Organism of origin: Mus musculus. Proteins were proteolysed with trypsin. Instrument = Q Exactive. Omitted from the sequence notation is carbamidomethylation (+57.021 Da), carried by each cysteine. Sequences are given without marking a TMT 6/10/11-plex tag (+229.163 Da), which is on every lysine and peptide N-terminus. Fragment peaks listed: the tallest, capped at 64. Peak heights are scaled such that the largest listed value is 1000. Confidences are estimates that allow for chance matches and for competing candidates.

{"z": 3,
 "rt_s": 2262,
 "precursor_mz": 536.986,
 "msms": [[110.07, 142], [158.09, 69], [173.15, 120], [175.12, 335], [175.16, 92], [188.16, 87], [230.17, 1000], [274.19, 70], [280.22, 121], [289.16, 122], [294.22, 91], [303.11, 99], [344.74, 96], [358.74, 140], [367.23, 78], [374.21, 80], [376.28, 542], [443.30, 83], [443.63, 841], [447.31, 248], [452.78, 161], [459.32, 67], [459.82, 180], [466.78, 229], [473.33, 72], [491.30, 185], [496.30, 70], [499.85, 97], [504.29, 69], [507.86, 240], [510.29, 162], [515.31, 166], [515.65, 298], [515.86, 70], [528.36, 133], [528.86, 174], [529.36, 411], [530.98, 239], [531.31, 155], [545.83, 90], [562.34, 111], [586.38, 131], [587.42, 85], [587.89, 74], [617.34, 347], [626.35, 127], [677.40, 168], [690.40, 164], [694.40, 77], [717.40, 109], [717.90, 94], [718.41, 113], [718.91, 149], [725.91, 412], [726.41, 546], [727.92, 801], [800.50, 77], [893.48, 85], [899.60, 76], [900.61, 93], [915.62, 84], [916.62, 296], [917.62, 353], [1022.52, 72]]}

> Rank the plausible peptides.
KESESVDK
Estimated probability: 0.99

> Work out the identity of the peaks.
230.17 is cleaved tag, 294.22 is b1^2, 358.74 is b2^2, 376.28 is y1, 466.78 is b4^2, 491.30 is y2, 510.29 is b5^2, 530.98 is p-H2O^3, 531.31 is p-NH3^3, 587.42 is b1, 617.34 is b7^2, 677.40 is y4, 893.48 is y6, 1022.52 is y7

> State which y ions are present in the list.
y1, y2, y4, y6 and y7.

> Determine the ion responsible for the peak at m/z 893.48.
m/z 893.48 is y6: the last 6 residues (SESVDK), charge 1+.

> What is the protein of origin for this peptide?
Heterogeneous nuclear ribonucleoprotein D0 (Hnrnpd, Q60668), residues 146 to 153.

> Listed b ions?
b1, b2, b4, b5 and b7.